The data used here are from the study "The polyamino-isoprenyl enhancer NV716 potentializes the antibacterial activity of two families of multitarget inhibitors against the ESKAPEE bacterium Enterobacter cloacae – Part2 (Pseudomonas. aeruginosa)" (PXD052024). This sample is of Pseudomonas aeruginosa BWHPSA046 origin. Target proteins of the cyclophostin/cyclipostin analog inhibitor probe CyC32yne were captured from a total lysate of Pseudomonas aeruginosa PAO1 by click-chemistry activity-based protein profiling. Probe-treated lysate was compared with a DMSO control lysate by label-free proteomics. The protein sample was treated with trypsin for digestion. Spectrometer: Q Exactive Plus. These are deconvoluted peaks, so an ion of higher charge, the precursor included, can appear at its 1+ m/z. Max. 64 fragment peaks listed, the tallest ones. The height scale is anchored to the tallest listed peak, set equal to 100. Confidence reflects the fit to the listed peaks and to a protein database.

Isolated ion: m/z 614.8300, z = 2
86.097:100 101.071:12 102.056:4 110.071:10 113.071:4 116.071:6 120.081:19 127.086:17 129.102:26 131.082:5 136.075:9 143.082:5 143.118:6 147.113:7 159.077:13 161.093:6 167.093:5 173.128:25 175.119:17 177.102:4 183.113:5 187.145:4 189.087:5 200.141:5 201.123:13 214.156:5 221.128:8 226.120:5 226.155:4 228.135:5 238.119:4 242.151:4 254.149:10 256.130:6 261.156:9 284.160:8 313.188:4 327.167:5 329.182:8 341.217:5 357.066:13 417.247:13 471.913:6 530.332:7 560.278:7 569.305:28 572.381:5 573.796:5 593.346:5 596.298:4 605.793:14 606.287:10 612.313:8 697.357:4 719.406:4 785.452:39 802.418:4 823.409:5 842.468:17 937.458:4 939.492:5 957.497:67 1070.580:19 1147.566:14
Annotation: 147.113 [y(1) +K], 261.156 [y(2) +N], 417.247 [y(4) +GV], 530.332 [y(5) +L], 785.452 [y(8) +PSA], 842.468 [y(9) +G], 957.497 [y(10) +N(+0.98)], 1070.580 [y(11) +I], 159.077 [b(2) +AS], 129.102 [y(1)-H2O], 939.492 [y(10)-H2O], 254.149 [b(3)-H2O], 131.082 [a(2)], 173.128 [int. SI-CO], 183.113 [int. SI-H2O], 201.123 [int. SI], 238.119 [int. PSA-H2O], 242.151 [int. ALG], 256.130 [int. PSA], 329.182 [int. SALG], 341.217 [int. ALGV], 86.097 [imm L/I]
Peptide candidates:
1. ASIN(+0.98)GPSALGVNK	high, 99%
Molecular formula: C52H89N15O19 | Cleavages seen: 8 of 12 | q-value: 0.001 | Observed mass: 1227.645 Da | Order taken from the database: A1-S2, P6-A8, G10-V11